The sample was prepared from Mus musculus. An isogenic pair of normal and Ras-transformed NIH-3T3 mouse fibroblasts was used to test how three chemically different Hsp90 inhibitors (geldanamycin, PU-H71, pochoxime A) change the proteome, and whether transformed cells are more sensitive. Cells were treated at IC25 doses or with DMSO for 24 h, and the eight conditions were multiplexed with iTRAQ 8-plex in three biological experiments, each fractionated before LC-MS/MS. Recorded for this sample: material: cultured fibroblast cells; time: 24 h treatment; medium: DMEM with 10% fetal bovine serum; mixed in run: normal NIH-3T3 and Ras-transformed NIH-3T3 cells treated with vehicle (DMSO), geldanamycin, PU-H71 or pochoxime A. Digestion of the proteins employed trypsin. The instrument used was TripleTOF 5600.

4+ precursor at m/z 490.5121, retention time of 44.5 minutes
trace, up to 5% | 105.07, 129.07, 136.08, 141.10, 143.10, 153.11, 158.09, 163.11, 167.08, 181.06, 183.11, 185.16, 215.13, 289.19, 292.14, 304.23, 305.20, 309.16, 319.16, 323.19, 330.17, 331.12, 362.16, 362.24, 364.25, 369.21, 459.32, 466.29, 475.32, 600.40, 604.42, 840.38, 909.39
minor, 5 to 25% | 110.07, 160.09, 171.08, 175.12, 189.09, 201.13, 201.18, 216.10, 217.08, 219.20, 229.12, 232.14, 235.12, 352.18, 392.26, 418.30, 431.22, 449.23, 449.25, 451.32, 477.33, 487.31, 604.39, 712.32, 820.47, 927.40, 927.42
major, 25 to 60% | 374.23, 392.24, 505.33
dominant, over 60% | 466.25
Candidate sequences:
1. (+304.21)-SIVTDLVSQMDPHGR	99%
Mods: an iTRAQ 8-plex tag on the N-terminus
Theoretical neutral mass: 1958.0198 Da
Intensity explained: 57%
Bonds covered: 11 of 14
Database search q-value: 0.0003
Matched peaks:
y1: 175.12
y2: 232.14
y3: 369.21
y4: 466.25
y6: 712.32
y7: 840.38
y8: 927.40
b1: 392.24
b2: 505.33
b3: 604.39
b5: 820.47
y4-NH3: 449.23
y8-H2O: 909.39
b2-H2O: 487.31
a1: 364.25
a2: 477.33
int. VT-H2O: 183.11
int. VT: 201.13
int. SQ: 216.10
int. DL: 229.12
int. PH: 235.12
int. PHG: 292.14
int. TDL: 330.17
imm(H): 110.07